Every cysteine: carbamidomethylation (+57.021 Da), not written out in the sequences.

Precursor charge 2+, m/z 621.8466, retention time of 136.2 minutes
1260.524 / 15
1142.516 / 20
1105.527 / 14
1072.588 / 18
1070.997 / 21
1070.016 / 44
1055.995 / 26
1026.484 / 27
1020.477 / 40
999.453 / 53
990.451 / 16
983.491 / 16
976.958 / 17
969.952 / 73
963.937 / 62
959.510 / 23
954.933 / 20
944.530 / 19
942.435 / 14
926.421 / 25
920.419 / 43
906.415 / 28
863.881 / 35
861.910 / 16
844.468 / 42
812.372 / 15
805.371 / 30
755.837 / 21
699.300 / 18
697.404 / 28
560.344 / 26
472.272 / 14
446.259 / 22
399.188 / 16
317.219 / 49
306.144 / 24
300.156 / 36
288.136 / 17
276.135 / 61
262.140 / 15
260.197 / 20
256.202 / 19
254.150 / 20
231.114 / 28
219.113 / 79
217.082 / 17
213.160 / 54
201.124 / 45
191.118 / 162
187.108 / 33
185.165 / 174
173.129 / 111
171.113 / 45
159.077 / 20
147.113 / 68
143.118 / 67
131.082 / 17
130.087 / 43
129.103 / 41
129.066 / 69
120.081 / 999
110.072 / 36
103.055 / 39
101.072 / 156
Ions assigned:
mz,ion
147.113,y1
260.197,y2
560.344,y6
697.404,y7
844.468,y8
472.272,y9++
1072.588,y10
171.113,b2
300.156,b3
983.491,b10
129.103,y1-H2O
130.087,y1-NH3
143.118,a2
101.072,internal AG-CO
129.066,internal AG
131.082,internal GT-CO
159.077,internal GT
110.072,H immonium
120.081,F immonium
Rank 1: GLEVFHAGTALK
ID confidence: 0.90
Elemental formula: C57H91N15O16
Calculated monoisotopic mass: 1241.6768 Da
Backbone bonds with an ion: 7 of 11
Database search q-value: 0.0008
Observed mass: 1241.679 Da

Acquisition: Recorded for this sample: organism: Gallus gallus; fraction: high-pH fraction 7. Cleavage enzyme: trypsin. Mass spectrometer Q Exactive, fragmentation HCD.